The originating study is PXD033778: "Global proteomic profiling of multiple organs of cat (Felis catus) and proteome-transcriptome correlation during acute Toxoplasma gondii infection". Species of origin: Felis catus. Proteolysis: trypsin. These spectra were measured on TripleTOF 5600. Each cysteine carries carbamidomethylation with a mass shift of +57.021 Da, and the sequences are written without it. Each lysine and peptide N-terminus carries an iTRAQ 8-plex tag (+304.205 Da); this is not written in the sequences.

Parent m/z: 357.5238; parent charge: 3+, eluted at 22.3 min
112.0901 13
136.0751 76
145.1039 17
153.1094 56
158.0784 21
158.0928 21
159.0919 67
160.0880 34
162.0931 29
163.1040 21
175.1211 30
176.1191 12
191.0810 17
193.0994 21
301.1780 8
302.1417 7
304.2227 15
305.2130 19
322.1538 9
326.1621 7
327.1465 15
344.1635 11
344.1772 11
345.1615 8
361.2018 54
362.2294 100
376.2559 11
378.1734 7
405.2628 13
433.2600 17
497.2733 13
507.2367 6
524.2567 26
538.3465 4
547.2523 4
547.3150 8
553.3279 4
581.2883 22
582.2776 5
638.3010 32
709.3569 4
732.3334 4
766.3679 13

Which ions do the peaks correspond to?
mz,ion
362.2294,b1
136.0751,immonium Y
159.0919,immonium W
361.2018,y2
638.3010,y5
175.1211,y1
524.2567,y3
581.2883,y4
158.0928,y1-NH3
305.2130,cleaved tag
344.1772,y2-NH3
547.3150,b4
507.2367,y3-NH3

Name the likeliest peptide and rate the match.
{"GAGGYWR": 0.99}

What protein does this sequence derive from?
NAD-dependent protein deacylase sirtuin-5, mitochondrial (SIRT5, A0ABI7Y312), residues 72 to 78.

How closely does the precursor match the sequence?
-10.8 ppm, based on a calculated m/z of 357.5277.

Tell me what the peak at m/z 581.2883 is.
The annotation at m/z 581.2883 is y4, which stands for the last 4 residues (GYWR), charge 1+.